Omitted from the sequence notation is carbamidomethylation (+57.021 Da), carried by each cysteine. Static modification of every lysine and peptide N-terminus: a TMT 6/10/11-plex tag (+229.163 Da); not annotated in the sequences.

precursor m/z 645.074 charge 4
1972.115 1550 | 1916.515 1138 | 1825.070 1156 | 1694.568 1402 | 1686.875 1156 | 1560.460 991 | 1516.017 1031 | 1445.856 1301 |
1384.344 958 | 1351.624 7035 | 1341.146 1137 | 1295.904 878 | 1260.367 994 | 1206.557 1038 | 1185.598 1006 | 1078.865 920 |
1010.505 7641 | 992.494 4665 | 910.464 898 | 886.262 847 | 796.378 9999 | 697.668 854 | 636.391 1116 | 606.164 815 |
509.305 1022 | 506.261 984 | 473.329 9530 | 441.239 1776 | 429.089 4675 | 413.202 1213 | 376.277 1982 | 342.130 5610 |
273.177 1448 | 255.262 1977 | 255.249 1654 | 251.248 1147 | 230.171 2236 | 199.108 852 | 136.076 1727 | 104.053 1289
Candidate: AAHGDDITPEDVMSAAMYPK
Confidence: 0.90
PTMs: only the fixed ones
Elemental formula: C106[13C]8H179N25[15N]2O36S2
Cleavages seen: 7 of 19
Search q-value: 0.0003
Fragment ions:
1972.115 1550 "unknown" | 1916.515 1138 "unknown" | 1825.070 1156 "unknown" | 1694.568 1402 "unknown" | 1686.875 1156 "unknown" | 1560.460 991 "unknown" | 1516.017 1031 "unknown" | 1445.856 1301 "unknown" |
1384.344 958 "unknown" | 1351.624 7035 "b11" | 1341.146 1137 "unknown" | 1295.904 878 "unknown" | 1260.367 994 "unknown" | 1206.557 1038 "unknown" | 1185.598 1006 "unknown" | 1078.865 920 "unknown" |
1010.505 7641 "b8" | 992.494 4665 "b8-H2O" | 910.464 898 "unknown" | 886.262 847 "unknown" | 796.378 9999 "b6" | 697.668 854 "unknown" | 636.391 1116 "y3" | 606.164 815 "unknown" |
509.305 1022 "b3" | 506.261 984 "unknown" | 473.329 9530 "y2" | 441.239 1776 "unknown" | 429.089 4675 "unknown" | 413.202 1213 "unknown" | 376.277 1982 "y1" | 342.130 5610 "int. PED" |
273.177 1448 "unknown" | 255.262 1977 "unknown" | 255.249 1654 "unknown" | 251.248 1147 "unknown" | 230.171 2236 "tag ion" | 199.108 852 "int. TP" | 136.076 1727 "Y immonium" | 104.053 1289 "M immonium"

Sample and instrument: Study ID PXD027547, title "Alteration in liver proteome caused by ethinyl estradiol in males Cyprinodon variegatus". The sample material stems from Cyprinodon variegatus. Sample conditions: run type: fraction series; material: liver; sex: male; TMT mix: 5 ethinyl estradiol 100 ng/L pools and 5 solvent control (DMSO) pools; time: 7 days exposure. The digest was prepared with trypsin. Spectrometer: LTQ Orbitrap Elite.